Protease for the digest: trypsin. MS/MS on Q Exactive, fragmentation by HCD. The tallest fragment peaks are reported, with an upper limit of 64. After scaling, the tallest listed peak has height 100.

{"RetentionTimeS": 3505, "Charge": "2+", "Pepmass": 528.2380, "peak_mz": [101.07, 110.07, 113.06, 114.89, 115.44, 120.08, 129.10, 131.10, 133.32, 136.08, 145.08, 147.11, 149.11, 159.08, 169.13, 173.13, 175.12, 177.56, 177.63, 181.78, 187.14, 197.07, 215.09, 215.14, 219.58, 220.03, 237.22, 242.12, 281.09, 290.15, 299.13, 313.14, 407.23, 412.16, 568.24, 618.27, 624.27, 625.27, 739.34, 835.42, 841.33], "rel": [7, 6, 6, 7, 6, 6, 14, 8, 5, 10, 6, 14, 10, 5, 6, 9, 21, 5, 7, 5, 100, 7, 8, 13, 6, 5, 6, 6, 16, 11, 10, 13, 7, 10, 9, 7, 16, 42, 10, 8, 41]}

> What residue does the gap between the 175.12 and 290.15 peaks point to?
Spacing 115.03 -> aspartate (D), residue mass 115.03.

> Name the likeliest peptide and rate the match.
TLGTDYDDR [98%]

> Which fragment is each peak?
136.08 is imm Y; 159.08 is int. GT; 175.12 is y1; 187.14 is a2; 215.14 is b2; 290.15 is y2; 412.16 is y7-H2O++; 568.24 is y4; 841.33 is y7

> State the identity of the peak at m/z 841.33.
m/z: 841.33 | Ion: y7 | Description: the last 7 residues (GTDYDDR), charge 1+